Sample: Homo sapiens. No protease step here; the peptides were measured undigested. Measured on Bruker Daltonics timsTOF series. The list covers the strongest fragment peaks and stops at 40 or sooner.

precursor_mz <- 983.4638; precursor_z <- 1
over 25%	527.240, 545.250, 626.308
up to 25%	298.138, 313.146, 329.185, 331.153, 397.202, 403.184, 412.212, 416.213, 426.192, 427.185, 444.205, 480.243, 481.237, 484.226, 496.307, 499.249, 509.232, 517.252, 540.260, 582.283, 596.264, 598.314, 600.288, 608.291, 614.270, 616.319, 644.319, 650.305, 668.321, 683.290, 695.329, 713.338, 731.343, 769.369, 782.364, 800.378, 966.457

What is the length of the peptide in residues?
A total of 9 residues.

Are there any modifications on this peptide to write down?
None to report.

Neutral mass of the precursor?
By the relation M = (m/z − 1.00728) × 1, M is 982.457 Da.

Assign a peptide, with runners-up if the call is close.
DVTQTVSSF
Chance of being right: 99%
Next best: none found

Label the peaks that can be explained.
527.24  b(5)-H2O
626.31  b(6)-H2O
545.25  b(5)
426.19  b(4)-H2O
644.32  b(6)
540.26  y(5)
668.32  y(6)
713.34  b(7)-H2O
616.32  a(6)
800.38  b(8)-H2O
313.15  int. TQT-H2O
444.21  b(4)
427.19  b(4)-NH3
650.31  y(6)-H2O
517.25  a(5)
769.37  y(7)
331.15  int. TQT
731.34  b(7)
416.21  a(4)

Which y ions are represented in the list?
y5, y6 and y7.

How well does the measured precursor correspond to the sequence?
Referenced to the computed m/z of 983.4680, the error is -4.3 ppm.

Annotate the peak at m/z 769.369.
m/z 769.369 is y(7): the last 7 residues (TQTVSSF), charge 1+.